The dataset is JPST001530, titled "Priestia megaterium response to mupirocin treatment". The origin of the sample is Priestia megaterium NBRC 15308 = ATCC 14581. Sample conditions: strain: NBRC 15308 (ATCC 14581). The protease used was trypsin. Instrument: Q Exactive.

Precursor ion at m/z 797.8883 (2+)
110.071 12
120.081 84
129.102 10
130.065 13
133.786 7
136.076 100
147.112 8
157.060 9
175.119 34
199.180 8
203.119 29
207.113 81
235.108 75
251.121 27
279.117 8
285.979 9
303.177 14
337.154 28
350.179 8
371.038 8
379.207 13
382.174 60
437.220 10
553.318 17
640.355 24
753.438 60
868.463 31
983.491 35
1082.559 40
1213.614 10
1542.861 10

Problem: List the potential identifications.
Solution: AYFMVDDLSHLQR (near certain)

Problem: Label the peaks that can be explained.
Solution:
| m/z | ion |
|---|---|
| 136.076 | imm Y |
| 120.081 | imm F |
| 207.113 | a2 |
| 235.108 | b2 |
| 382.174 | b3 |
| 753.438 | y6 |
| 1082.559 | y9 |
| 983.491 | y8 |
| 175.119 | y1 |
| 868.463 | y7 |
| 251.121 | internal FM-CO |
| 640.355 | y5 |
| 553.318 | y4 |
| 303.177 | y2 |
| 379.207 | internal HLQ |
| 110.071 | imm H |
| 279.117 | internal FM |

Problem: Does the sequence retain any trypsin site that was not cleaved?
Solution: Missed cleavages: none.

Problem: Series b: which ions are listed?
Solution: b2 and b3.

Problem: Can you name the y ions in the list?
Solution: y1, y2, y4, y5, y6, y7, y8 and y9.